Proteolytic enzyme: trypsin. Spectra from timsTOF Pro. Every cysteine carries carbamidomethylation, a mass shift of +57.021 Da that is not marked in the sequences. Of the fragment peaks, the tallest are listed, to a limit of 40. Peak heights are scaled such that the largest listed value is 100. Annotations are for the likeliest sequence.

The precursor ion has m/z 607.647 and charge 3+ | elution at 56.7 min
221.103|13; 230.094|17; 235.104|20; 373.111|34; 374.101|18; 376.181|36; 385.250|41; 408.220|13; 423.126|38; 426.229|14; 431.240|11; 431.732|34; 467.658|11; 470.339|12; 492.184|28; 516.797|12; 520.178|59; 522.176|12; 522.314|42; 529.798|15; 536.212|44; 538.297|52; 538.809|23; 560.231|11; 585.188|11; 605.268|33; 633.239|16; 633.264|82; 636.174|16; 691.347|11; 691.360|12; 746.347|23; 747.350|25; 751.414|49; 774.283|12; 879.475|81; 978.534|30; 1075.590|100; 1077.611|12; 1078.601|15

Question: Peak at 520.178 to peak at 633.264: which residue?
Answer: The distance between the peaks is 113.086, which fits the residue mass of leucine or isoleucine (L/I), 113.084.

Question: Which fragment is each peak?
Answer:
230.094: a2
373.111: b3
376.181: int. DFL
385.250: y3
423.126: int. CDF
426.229: int. PVQT
431.240: y7-H2O²⁺
431.732: y7-NH3²⁺
492.184: a4
520.178: b4
522.314: y4
529.798: y9-NH3²⁺
536.212: int. CDFL
538.297: y9²⁺
605.268: a5
633.264: b5
691.347: int. PVQTQH
746.347: b6
751.414: y6
879.475: y7
978.534: y8
1075.590: y9

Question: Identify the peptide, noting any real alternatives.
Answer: PCDFLIPVQTQHPIR
Assignment confidence: 99%

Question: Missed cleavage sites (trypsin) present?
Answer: No missed cleavages.